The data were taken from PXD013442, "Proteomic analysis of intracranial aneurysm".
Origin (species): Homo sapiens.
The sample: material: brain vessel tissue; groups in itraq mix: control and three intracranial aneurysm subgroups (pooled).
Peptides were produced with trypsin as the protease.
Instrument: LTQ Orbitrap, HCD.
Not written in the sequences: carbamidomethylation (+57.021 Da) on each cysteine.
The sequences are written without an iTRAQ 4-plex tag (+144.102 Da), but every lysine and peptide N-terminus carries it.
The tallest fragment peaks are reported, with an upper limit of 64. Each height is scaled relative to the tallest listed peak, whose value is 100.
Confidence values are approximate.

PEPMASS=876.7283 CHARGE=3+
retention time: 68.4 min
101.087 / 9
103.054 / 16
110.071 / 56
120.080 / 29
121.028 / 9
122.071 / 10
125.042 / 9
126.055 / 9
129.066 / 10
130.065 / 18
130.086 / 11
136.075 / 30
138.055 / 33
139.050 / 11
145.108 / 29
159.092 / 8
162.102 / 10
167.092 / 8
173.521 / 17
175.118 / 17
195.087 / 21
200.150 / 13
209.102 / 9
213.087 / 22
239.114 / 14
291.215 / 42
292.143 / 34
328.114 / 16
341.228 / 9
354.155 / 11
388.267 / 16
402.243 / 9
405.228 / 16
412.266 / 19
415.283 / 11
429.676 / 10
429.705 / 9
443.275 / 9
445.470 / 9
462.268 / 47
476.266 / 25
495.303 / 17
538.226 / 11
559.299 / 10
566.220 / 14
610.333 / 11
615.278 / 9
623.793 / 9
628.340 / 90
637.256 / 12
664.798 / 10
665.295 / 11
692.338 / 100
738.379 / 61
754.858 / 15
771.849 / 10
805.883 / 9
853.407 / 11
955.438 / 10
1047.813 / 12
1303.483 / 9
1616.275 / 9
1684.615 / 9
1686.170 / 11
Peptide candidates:
1. M[Oxidation]IATDPDDTHAYNVADFESLSR (probable)
Modifications: oxidation on M1
Theoretical neutral mass: 2627.1931 Da
Error: -11.4 ppm
Explained intensity: 56%
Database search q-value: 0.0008
Precursor neutral mass: 2627.163 Da
Assigned peaks: immonium H (110.071) | immonium F (120.080) | immonium Y (136.075) | intact tag (145.108) | y(1) (175.118) | b(1) (292.143) | DPD internal (328.114) | b(2)-CH4SO (341.228) | b(2) (405.228) | b(3)-CH4SO (412.266) | y(4) (462.268) | b(3) (476.266) | b(4)-H2O (559.299) | PDDTH internal (566.220) | b(5)-CH4SO (628.340) | PDDTHA internal (637.256) | b(11)++ (664.798) | b(11)++ isotope (665.295) | b(5) (692.338) | y(6) (738.379) | y(13)++ (754.858) | y(7) (853.407)